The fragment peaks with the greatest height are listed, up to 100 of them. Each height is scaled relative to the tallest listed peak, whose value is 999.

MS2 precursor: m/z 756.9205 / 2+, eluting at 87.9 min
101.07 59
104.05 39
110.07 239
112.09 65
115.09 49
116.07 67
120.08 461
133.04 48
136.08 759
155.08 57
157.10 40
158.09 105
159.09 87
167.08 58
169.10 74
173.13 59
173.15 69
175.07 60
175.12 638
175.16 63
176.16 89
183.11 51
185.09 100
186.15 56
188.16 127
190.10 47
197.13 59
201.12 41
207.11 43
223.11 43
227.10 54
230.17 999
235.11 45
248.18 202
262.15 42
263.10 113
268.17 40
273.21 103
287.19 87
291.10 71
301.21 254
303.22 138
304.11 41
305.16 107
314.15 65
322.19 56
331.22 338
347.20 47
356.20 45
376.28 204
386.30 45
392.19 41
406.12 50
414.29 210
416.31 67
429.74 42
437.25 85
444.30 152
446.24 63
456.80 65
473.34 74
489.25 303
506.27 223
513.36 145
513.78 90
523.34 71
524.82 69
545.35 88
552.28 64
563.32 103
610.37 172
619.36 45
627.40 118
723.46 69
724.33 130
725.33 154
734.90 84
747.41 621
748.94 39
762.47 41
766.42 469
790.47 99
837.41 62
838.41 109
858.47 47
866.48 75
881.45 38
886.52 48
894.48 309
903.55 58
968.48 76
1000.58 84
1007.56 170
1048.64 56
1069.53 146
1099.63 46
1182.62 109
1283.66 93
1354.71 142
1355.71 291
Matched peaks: 175.12 (y(1)) | 322.19 (y(2)) | 506.27 (y(4)) | 619.36 (y(5)) | 766.42 (y(6)) | 881.45 (y(7)) | 968.48 (y(8)) | 1069.53 (y(9)) | 1182.62 (y(10)) | 331.22 (b(1)) | 444.30 (b(2)) | 545.35 (b(3)) | 747.41 (b(5)) | 894.48 (b(6)) | 1007.56 (b(7)) | 158.09 (y(1)-NH3) | 305.16 (y(2)-NH3) | 392.19 (y(3)-NH3) | 489.25 (y(4)-NH3) | 303.22 (a(1)) | 416.31 (a(2)) | 866.48 (a(6)) | 304.11 (int. TSD) | 112.09 (imm(R-NH3)) | 120.08 (imm(F)) | 230.17 (whole tag)
First choice: (tmt)-TITSDFIPSFR [99%]
Precursor mass error: +5.1 ppm | Matched intensity: 46% | Protein match: Complement C3 (C3, Q2UVX4) | Observed mass: 1511.826 Da | Specificity: one end was not made by the enzyme | Residues whose order the peaks leave open: P8-S9

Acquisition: The specimen is from Bos taurus. Sample conditions: material: serum; time: 12-24 h after calving; mixed groups: retained placenta and physiologic puerperium samples plus pooled internal standard. Digestion enzyme: trypsin. Which instrument? Q Exactive.